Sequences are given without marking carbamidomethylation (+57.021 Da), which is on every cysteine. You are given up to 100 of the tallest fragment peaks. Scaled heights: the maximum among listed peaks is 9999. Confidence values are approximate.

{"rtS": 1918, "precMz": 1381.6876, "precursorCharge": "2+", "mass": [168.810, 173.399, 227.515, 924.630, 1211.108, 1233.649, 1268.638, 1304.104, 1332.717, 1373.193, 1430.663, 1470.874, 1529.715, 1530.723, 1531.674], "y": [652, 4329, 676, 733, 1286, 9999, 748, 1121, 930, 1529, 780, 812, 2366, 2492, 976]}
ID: VENPAGTNGQSEVFVPPSGHVAGVWAR
Match probability: 60%
Competing matches: none close
Fragment annotation: 1233.649 [y12+]; 1530.723 [b15+ isotope]; 1529.715 [b15+]; 1373.193 [p-NH3++]; 1332.717 [y13+]; 1430.663 [b14+]

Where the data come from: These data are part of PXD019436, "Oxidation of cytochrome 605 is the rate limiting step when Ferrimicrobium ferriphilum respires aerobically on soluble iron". The material is from Ferrimicrobium acidiphilum DSM 19497. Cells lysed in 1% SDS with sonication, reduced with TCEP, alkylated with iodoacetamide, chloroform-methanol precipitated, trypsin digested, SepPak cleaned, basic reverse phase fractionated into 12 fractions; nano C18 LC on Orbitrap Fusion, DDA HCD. Conditions of this sample: run type: fraction series; strain: DSM 19497; material: cells; fraction: basic reverse phase fraction 11. Peptides were generated by digestion with trypsin. Fragment spectra were generated by HCD and measured on Orbitrap Fusion.